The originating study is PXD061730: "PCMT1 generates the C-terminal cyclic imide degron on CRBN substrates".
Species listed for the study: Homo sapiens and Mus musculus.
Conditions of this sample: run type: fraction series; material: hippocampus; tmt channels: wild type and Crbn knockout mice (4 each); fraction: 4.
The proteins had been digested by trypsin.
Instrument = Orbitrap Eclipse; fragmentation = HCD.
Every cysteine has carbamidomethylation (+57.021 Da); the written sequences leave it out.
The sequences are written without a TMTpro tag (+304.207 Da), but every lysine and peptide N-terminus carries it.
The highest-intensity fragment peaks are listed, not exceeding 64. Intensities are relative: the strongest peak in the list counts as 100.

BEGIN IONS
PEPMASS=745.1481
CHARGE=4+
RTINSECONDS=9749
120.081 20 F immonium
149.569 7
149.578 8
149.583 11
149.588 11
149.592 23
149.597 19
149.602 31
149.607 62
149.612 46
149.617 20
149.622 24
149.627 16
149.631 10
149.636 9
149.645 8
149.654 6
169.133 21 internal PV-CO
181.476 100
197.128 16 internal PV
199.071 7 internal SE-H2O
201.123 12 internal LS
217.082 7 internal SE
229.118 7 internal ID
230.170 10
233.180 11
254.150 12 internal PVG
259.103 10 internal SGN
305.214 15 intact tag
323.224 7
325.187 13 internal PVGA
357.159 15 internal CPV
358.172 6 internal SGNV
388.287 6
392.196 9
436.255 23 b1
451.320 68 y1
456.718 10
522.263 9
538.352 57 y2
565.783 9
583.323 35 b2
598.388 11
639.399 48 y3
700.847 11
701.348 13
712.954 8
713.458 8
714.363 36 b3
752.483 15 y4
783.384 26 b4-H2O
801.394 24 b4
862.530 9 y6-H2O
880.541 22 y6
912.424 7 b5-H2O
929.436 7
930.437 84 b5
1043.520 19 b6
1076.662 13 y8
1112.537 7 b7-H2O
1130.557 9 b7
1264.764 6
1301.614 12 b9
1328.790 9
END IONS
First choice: MFMSELSGNVIDICPVGALTSK
Confidence in the match: very high, 99%
PTMs: only the fixed ones | Chemical formula: C118[13C]14H219N27[15N]4O39S3 | Theoretical neutral mass: 2976.5620 Da | Precursor mass error: +0.4 ppm | Share of listed intensity explained: 55% | Bonds covered: 14 of 21 | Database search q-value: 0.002 | Order not shown by the fragments: G8-N9, V10-C14, P15-V16, G17-A18